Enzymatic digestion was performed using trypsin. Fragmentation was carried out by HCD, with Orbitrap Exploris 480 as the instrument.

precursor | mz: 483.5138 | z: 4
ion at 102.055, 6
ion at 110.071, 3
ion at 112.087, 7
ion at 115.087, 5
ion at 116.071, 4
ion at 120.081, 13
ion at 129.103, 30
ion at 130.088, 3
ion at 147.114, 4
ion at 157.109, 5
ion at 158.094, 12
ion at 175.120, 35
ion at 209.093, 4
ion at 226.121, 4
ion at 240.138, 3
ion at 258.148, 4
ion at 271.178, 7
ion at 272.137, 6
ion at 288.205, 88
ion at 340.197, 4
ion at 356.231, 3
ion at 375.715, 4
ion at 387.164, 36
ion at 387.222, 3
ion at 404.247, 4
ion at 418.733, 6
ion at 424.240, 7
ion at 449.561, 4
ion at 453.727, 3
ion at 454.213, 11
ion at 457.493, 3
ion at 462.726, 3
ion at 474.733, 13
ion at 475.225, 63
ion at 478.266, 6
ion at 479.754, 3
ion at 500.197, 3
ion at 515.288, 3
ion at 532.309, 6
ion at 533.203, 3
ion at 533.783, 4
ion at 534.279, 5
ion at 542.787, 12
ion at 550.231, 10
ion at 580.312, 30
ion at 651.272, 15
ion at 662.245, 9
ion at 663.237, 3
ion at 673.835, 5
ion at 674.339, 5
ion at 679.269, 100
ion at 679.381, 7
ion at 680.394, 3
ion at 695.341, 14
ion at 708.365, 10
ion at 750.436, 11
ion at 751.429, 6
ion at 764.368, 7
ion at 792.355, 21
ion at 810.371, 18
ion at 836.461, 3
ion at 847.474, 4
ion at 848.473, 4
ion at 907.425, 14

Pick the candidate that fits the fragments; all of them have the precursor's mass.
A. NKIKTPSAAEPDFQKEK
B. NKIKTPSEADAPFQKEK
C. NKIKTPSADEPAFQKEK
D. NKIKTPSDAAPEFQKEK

C
Matching b and y ions: 8 for A, 11 for B, 13 for C and 9 for D.

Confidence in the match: 99%
Peaks accounted for:
147.114: y1
404.247: y3
532.309: y4
679.381: y5
340.197: y5²⁺
375.715: y6²⁺
847.474: y7
424.240: y7²⁺
673.835: y12²⁺
449.561: y12³⁺
356.231: b3
478.266: b9²⁺
542.787: b10²⁺
129.103: y1-H2O
130.088: y1-NH3
258.148: y2-H2O
387.222: y3-NH3
515.288: y4-NH3
479.754: y8-H2O²⁺
226.121: b2-NH3
533.783: b10-H2O²⁺
534.279: b10-NH3²⁺
102.055: immonium E
120.081: immonium F
674.339: y12²⁺ iso1
848.473: y7 iso1
Likely interfering peptide: RDDYELR/2 at m/z 483.74, with y1 175.120, b2 272.137, y2 288.205, b3 387.164, b4 550.231, y4 580.312, b5 679.269, y5 695.341, b6 792.355, y6 810.371